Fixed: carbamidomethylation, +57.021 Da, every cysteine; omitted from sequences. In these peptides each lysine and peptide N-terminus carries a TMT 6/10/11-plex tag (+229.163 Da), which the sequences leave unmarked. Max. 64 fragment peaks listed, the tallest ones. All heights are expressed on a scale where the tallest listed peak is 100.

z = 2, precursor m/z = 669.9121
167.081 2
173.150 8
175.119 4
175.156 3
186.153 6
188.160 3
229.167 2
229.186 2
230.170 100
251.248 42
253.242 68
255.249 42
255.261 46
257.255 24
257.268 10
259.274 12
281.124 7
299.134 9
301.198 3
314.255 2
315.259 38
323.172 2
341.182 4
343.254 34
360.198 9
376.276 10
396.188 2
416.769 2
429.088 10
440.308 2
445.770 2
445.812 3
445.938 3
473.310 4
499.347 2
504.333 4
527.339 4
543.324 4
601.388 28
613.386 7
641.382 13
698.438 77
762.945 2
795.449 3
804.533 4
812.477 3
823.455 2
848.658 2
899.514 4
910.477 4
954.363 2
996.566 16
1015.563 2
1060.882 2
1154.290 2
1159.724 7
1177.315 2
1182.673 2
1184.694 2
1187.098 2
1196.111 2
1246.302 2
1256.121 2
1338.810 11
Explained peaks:
376.28  y1
504.33  y2
601.39  y3
698.44  y4
812.48  y5
899.51  y6
996.57  y7
343.25  b1
440.31  b2
527.34  b3
641.38  b4
795.45  y5-NH3
315.26  a1
499.35  a3
613.39  a4
1338.81  p
281.12  internal PSN-H2O
299.13  internal PSN
323.17  internal PPQ
396.19  internal PSNP
230.17  cleaved tag
First choice: LPSNPPQK
Confidence: secure
Mods: only the fixed ones
Chemical formula: C55[13C]8H105N13[15N]2O16
Calculated mass: 1337.8073 Da
Precursor mass error: +1.8 ppm
Explained intensity: 51%
Bonds covered: 7 of 7
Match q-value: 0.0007
From protein: Phytanoyl-CoA dioxygenase, peroxisomal (A0A3Q2DMJ9)
Organism: Cyprinodon variegatus
Cleavage: one end was not made by the enzyme
Residues the ladder does not order: none

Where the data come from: Sampled organism(s): Cyprinodon variegatus. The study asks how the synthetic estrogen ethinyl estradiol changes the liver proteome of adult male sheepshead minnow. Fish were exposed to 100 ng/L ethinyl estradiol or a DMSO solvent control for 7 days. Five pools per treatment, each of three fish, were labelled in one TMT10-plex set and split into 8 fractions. The sample: run type: fraction series; material: liver; sex: male; TMT mix: 5 ethinyl estradiol 100 ng/L pools and 5 solvent control (DMSO) pools; time: 7 days exposure. The protease used was trypsin. Instrument: LTQ Orbitrap Elite.